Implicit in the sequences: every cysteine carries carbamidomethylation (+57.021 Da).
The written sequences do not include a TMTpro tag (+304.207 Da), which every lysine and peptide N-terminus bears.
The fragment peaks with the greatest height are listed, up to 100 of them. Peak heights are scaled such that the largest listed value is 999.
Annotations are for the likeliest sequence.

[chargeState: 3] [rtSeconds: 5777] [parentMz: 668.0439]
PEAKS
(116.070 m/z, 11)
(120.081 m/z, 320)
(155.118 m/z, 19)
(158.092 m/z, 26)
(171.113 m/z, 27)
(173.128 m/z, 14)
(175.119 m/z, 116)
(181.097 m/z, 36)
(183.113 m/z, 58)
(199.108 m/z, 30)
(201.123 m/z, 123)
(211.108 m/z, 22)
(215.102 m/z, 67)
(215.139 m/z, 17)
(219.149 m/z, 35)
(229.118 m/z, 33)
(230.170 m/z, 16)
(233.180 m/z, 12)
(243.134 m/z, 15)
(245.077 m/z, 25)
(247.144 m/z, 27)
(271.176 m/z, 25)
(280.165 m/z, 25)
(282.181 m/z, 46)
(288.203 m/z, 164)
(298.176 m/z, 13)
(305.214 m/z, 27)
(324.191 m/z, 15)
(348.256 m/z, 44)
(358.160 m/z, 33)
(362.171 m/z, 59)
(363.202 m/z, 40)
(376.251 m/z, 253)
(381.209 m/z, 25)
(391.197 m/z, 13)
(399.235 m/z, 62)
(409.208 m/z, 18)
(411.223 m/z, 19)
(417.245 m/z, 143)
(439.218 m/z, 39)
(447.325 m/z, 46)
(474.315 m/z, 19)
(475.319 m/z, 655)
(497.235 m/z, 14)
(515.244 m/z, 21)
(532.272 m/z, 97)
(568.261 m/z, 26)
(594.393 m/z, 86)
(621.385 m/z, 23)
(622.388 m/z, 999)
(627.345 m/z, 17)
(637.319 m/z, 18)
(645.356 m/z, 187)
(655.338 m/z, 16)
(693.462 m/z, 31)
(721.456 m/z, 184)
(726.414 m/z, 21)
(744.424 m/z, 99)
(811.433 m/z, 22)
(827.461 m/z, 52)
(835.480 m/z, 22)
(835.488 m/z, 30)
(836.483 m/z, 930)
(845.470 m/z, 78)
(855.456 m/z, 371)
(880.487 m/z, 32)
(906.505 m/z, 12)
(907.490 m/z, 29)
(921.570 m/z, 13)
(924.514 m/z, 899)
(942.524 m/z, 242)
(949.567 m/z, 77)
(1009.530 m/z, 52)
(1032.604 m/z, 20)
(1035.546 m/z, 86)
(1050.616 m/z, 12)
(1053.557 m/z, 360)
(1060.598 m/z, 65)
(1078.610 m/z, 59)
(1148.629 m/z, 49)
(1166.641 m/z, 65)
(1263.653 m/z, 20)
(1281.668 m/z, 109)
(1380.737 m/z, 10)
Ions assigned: [(175.119, "y1 +R"), (288.203, "y2 +I"), (417.245, "y3 +E"), (532.272, "y4 +D"), (645.356, "y5 +I"), (744.424, "y6 +V"), (827.461, "y7 +T(-18.01)"), (924.514, "y8 +P"), (1053.557, "y9 +E"), (1166.641, "y10 +L"), (1281.668, "y11 +D"), (1380.737, "y12 +V"), (376.251, "b1 +A"), (475.319, "b2 +V"), (622.388, "b3 +F"), (721.456, "b4 +V"), (836.483, "b5 +D"), (949.567, "b6 +L"), (1078.610, "b7 +E"), (158.092, "y1-NH3"), (271.176, "y2-NH3"), (399.235, "y3-H2O"), (515.244, "y4-NH3"), (627.345, "y5-H2O"), (726.414, "y6-H2O"), (906.505, "y8-H2O"), (907.490, "y8-NH3"), (1035.546, "y9-H2O"), (1148.629, "y10-H2O"), (1263.653, "y11-H2O"), (1060.598, "b7-H2O"), (348.256, "a1"), (447.325, "a2"), (594.393, "a3"), (693.462, "a4"), (921.570, "a6"), (1050.616, "a7"), (155.118, "internal-T(-18.01)V-CO"), (181.097, "internal-PT(-18.01)"), (183.113, "internal-T(-18.01)V"), (201.123, "internal-DL-CO"), (215.102, "internal-VD"), (215.139, "internal-LE-CO"), (219.149, "internal-VF-CO"), (229.118, "internal-DL"), (243.134, "internal-LE"), (245.077, "internal-DE"), (247.144, "internal-VF"), (280.165, "internal-PT(-18.01)V"), (358.160, "internal-DLE"), (362.171, "internal-FVD"), (409.208, "internal-EPT(-18.01)V"), (411.223, "internal-T(-18.01)VID"), (637.319, "internal-PT(-18.01)VIDE"), (120.081, "Imm-F"), (305.214, "whole tag")]
Likeliest peptide: AVFVDLEPT(-18.01)VIDEIR 80%
Measured neutral mass: 2001.110 Da

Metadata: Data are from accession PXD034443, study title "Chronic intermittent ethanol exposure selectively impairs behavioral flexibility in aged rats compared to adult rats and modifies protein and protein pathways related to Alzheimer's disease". The analysed material came from Rattus norvegicus. Experimental condition: material: hippocampus; time: aged (70 weeks old at start); tmt mix: ethanol gavage and water gavage rats; fraction: 21. The protein sample was treated with trypsin for digestion. MS instrument: Q Exactive HF.